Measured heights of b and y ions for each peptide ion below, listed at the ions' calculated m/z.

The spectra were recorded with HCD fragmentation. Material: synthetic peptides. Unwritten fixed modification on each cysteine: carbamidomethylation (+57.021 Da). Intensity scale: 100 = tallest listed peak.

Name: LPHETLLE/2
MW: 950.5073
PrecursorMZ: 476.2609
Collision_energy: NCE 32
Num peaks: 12
148.060 100 y1
211.144 8 b2
261.145 32 y2
289.650 2 b5++
346.192 2 b6++
348.203 7 b3
477.246 8 b4
578.293 51 b5
604.319 2 y5
691.377 82 b6
804.461 12 b7
838.430 1 y7

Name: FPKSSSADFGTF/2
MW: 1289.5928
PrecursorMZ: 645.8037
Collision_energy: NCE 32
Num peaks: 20
166.086 100 y1
245.128 15 b2
267.134 53 y2
324.155 6 y3
373.223 12 b3
410.695 19 b8++
460.255 6 b4
484.230 7 b9++
512.740 11 b10++
547.287 4 b5
563.264 29 b11++
572.269 3 y11++
634.320 4 b6
705.357 16 b7
820.384 82 b8
967.452 30 b9
1024.473 42 b10
1046.479 4 y10
1125.521 14 b11
1143.532 4 y11

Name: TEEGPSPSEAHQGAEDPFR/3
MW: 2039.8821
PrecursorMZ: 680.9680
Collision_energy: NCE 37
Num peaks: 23
175.119 12 y1
231.098 35 b2
360.140 3 b3
419.240 100 y3
528.747 5 y9++
534.267 5 y4
564.265 3 y10++
628.786 3 y11++
663.310 3 y5
672.302 5 y12++
720.829 25 y13++
734.347 2 y6
764.345 7 y14++
791.368 23 y7
812.871 3 y15++
841.382 7 y16++
919.427 15 y8
1056.486 16 y9
1127.523 10 y10
1256.565 4 y11
1343.597 5 y12
1440.650 7 y13
1527.682 3 y14

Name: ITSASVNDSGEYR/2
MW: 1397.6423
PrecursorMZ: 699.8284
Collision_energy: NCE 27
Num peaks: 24
175.119 5 y1
215.139 49 b2
302.171 5 b3
338.182 17 y2
373.208 6 b4
420.678 2 y7++
460.240 5 b5
467.225 2 y3
470.212 2 y8++
513.728 5 y9++
524.246 11 y4
549.247 4 y10++
559.309 4 b6
592.763 13 y11++
611.278 30 y5
643.286 13 y12++
726.305 24 y6
788.378 2 b8
840.348 100 y7
939.417 42 y8
1026.449 80 y9
1097.486 27 y10
1184.518 89 y11
1285.566 18 y12

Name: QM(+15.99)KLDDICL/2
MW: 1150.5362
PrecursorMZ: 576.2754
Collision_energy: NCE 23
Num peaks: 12
132.102 12 y1
276.101 4 b2
292.133 100 y2
405.217 7 y3
430.713 5 b7++
510.728 56 b8++
520.244 4 y4
632.307 6 b5
747.334 4 b6
860.418 35 b7
876.450 8 y7
1020.449 8 b8

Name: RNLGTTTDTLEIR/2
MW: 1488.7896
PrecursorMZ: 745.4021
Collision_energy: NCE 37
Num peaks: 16
175.119 100 y1
288.203 79 y2
480.741 14 b9++
631.377 100 y5
643.352 7 b6
746.404 21 y6
847.452 7 y7
859.427 93 b8
948.500 7 y8
960.474 29 b9
1073.559 14 b10
1106.569 21 y10
1202.601 57 b11
1219.653 14 y11
1315.685 7 b12
1333.696 21 y12

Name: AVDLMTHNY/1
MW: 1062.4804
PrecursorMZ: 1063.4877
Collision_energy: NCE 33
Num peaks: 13
171.113 5 b2
286.140 57 b3
296.124 15 y2
399.224 32 b4
433.183 100 y3
530.264 12 b5
534.231 43 y4
631.312 17 b6
665.271 15 y5
768.371 26 b7
778.355 13 y6
882.414 26 b8
893.382 7 y7

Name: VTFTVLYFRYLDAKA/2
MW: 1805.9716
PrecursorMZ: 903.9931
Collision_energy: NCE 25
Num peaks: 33
201.123 20 b2
218.150 43 y2
289.187 100 y3
348.192 6 b3
404.214 28 y4
449.239 28 b4
517.298 7 y5
548.308 18 b5
630.343 5 y10++
661.392 13 b6
679.877 4 y11++
680.361 10 y6
702.390 3 b11++
730.401 15 y12++
759.903 8 b12++
795.422 6 b13++
803.935 40 y13++
824.455 6 b7
836.462 17 y7
854.459 21 y14++
859.469 21 b14++
971.524 7 b8
983.531 33 y8
1127.625 11 b9
1146.594 48 y9
1259.678 56 y10
1290.688 8 b10
1358.747 16 y11
1403.772 26 b11
1459.794 10 y12
1518.799 74 b12
1589.836 41 b13
1606.863 7 y13

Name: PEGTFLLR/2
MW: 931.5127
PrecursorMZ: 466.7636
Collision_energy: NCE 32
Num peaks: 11
175.119 11 y1
227.103 23 b2
284.124 6 b3
288.203 3 y2
385.172 2 b4
401.287 5 y3
548.355 11 y4
645.324 1 b6
649.403 8 y5
706.425 100 y6
835.467 80 y7

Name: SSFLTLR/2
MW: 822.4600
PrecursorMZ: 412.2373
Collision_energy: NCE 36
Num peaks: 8
175.071 19 b2
175.119 62 y1
288.203 13 y2
322.140 1 b3
389.251 85 y3
502.335 100 y4
649.403 53 y5
736.435 10 y6